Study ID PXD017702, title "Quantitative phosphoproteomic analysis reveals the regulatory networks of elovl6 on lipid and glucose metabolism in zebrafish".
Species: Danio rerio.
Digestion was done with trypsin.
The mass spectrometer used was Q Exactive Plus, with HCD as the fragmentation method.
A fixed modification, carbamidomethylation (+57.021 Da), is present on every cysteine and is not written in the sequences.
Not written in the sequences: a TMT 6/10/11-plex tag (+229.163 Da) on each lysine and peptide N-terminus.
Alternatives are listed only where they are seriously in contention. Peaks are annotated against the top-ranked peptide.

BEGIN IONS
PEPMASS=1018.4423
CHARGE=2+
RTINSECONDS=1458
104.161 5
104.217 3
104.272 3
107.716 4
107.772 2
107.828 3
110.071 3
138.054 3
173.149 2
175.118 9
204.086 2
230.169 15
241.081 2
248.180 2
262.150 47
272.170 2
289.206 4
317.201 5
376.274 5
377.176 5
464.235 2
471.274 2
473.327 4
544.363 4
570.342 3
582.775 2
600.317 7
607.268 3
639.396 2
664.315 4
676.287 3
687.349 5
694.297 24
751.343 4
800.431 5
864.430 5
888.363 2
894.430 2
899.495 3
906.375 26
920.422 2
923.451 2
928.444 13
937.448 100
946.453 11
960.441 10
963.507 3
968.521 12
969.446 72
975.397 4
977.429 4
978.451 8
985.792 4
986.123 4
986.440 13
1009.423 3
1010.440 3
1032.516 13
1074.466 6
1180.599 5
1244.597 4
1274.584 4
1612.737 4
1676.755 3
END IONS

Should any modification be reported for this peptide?
Yes, it has oxidation on M2 and phosphorylation on S8.

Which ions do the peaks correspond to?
{"175.118": "y1 +R", "262.150": "y2 +S", "377.176": "y3 +D", "607.268": "y5 +TE", "694.297": "y6 +S", "906.375": "y8 +PD", "317.201": "b1 +S", "464.235": "b2 +M[+15.9949]", "664.315": "b4 +AE", "751.343": "b5 +S", "864.430": "b6 +I", "676.287": "y6-H2O", "888.363": "y8-H2O", "975.397": "y9-H3PO4", "1074.466": "y10-H3PO4", "1274.584": "y12-H3PO4", "471.274": "b3-CH4SO", "600.317": "b4-CH4SO", "687.349": "b5-CH4SO", "800.431": "b6-CH4SO", "899.495": "b7-CH4SO", "1032.516": "b8-H3PO4", "1244.597": "b10-H3PO4", "1676.755": "b14-H3PO4", "289.206": "a1", "969.446": "precursor-H3PO4++", "986.440": "precursor-CH4SO++", "1009.423": "precursor-H2O++", "230.169": "whole tag"}

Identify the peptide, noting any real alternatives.
SM[+15.9949]AESIVS[+79.9663]PDSTEDSR (0.99)

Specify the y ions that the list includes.
y1, y2, y3, y5, y6 and y8.

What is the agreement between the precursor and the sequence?
Since the calculated m/z is 1018.4401, the error works out to +2.2 ppm.

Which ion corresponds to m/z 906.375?
m/z 906.375 is assigned as y8, that is, the last 8 residues (PDSTEDSR), charge 1+.